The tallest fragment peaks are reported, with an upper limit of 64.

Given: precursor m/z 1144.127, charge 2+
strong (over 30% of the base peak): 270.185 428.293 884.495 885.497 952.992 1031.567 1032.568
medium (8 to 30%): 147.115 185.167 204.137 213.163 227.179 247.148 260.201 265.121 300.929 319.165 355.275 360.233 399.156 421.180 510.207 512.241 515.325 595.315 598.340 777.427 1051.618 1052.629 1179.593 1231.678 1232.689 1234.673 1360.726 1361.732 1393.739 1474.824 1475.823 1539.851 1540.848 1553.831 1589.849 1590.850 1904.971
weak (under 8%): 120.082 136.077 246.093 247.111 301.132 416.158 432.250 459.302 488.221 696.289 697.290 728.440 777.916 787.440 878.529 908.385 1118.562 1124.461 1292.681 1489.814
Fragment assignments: {"b3": 270.185, "y17^2": 952.992, "b2": 213.163, "a2": 185.167, "y12": 1393.739, "y5": 595.315, "y3": 319.165, "y1": 147.115, "y10": 1179.593, "y17": 1904.971, "y2": 204.137, "y11": 1292.681, "immonium Y": 136.077, "y4": 432.250}
Call: VIGLPGDEITIQDDILYIN[Deamidated]GK
Match confidence: 99%
Alternatives: none in contention
Modifications: deamidation on N19 | Elemental formula: C103H167N23O35 | Theoretical neutral mass: 2286.1995 Da | Intensity explained: 19% | Bonds covered: 11 of 20 | Protein: Signal peptidase I (lepB, A0AAW9JVG0) | Residues: 115-135 | Protein's organism: Carnobacterium maltaromaticum | Observed mass: 2286.239 Da | Residues the ladder does not order: V1-I2, P5-I9, Q12-L16

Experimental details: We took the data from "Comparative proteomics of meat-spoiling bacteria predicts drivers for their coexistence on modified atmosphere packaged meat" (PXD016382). Conditions of this sample: material: bacterial cells; medium: meat simulation medium; time: exponential growth phase. Enzyme: trypsin. Run on Q Exactive HF-X, fragmented with HCD.